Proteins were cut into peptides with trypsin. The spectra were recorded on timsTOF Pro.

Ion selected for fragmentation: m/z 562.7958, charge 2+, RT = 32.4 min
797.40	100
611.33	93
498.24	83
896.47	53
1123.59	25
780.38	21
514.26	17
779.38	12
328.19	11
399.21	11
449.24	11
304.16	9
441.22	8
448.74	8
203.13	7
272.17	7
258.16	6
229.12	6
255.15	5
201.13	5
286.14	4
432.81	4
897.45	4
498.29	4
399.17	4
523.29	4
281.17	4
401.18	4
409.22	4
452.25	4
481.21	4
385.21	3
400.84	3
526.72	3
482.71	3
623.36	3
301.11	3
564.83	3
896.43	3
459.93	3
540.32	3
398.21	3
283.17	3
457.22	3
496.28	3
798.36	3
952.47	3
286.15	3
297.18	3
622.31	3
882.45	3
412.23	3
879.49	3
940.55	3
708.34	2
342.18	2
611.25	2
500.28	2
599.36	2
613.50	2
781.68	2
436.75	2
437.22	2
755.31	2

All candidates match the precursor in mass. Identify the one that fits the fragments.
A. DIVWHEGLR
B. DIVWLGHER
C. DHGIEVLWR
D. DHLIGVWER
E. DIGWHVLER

The answer is B, DIVWLGHER. Count of matched b and y ions: 8 for A, 11 for B, 1 for C, 2 for D and 6 for E.

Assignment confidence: near certain, 99%
Interpreted peaks:
y2+	304.16
y3+	441.22
y4+	498.24
y5+	611.33
y6+	797.40
y6++	399.21
y7+	896.47
y7++	448.74
b2+	229.12
b3+	328.19
b4+	514.26
y2-H2O+	286.15
y4-NH3+	481.21
y6-H2O+	779.38
y6-NH3+	780.38
y8-H2O++	496.28
a2+	201.13